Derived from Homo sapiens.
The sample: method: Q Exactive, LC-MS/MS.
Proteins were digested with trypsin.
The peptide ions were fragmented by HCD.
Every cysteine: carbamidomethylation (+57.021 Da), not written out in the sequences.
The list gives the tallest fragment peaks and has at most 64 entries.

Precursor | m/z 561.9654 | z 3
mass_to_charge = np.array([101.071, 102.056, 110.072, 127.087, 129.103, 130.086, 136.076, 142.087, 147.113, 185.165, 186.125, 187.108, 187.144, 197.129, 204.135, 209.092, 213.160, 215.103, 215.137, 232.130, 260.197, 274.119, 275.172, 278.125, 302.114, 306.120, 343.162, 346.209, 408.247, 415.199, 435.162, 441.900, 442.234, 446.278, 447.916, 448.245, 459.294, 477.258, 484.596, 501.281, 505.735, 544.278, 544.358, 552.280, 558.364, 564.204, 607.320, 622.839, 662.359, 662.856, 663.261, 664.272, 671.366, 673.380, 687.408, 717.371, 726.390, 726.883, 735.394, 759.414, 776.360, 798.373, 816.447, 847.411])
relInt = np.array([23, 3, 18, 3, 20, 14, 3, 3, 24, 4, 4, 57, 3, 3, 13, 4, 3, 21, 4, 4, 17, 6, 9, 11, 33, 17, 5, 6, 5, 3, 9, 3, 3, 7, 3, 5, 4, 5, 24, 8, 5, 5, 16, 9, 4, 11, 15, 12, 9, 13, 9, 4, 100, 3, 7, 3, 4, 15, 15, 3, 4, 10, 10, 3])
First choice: DVQPGSVADRDQRLK
Reliability: 99%
Runners-up: none in contention
Mods: none
Elemental formula: C69H118N24O25
Calculated monoisotopic mass: 1682.8700 Da
Precursor error: +2.6 ppm
Share of listed intensity explained: 54%
Observed mass: 1682.874 Da
Stretches of unproven order: D1-V2, G5-V7, A8-D9, R10-D11, Q12-R13
Assignments:
* 101.071 = Q immonium
* 129.103 = y1-H2O
* 130.086 = y1-NH3
* 147.113 = y1
* 187.108 = a2
* 215.103 = b2
* 260.197 = y2
* 343.162 = b3
* 408.247 = y6²⁺
* 447.916 = y12³⁺
* 501.281 = y8²⁺
* 544.358 = y4
* 622.839 = y11²⁺
* 662.359 = y12-H2O²⁺
* 662.856 = y12-NH3²⁺
* 671.366 = y12²⁺
* 726.390 = y13-H2O²⁺
* 726.883 = y13-NH3²⁺
* 735.394 = y13²⁺